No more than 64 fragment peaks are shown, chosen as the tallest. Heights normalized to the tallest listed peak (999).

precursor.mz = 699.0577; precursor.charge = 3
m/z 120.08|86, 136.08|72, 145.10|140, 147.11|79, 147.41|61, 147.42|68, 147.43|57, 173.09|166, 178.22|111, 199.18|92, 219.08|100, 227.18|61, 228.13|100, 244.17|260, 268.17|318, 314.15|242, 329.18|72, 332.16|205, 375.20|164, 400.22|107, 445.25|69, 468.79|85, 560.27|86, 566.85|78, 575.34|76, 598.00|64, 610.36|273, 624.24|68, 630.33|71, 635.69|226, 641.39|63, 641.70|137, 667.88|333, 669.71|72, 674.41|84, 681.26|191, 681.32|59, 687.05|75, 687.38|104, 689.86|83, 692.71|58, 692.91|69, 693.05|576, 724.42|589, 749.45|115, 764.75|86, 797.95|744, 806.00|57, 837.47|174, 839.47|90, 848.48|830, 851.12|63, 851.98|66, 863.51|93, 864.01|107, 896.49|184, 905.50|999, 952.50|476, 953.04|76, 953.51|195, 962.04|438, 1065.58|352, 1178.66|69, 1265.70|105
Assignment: ATLNTFLDSPVHVLLVMPK
Reliability: 99%
Lower-ranked matches: none close
PTMs: none
Elemental formula: C97H159N23O26S
Precursor error: -1.7 ppm
Matched intensity: 62%
Bond coverage: 12 of 18
Neutral mass: 2094.151 Da
Residues whose order the peaks leave open: A1-T2, P10-V11, H12-V16
Fragment annotation: 905.50 = y16^2; 848.48 = y15^2; 797.95 = y14^2; 724.42 = y13^2; 693.05 = parent-H2O^3; 962.04 = y17^2; 667.88 = y12^2; 268.17 = b3-H2O; 610.36 = y11^2; 244.17 = y2; 896.49 = y16-H2O^2; 173.09 = b2; 375.20 = y3; 145.10 = a2; 400.22 = b4; 228.13 = internal LN; 199.18 = internal LL-CO; 839.47 = y15-H2O^2; 120.08 = imm. F; 468.79 = y8^2; 147.11 = y1; 566.85 = y10^2; 953.04 = y17-H2O^2; 329.18 = internal TLN; 630.33 = b6-H2O; 851.98 = b16-H2O^2; 227.18 = internal LL

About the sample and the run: The sample: run type: standard. Acquired with HCD fragmentation. These are synthetic peptides, not a digest.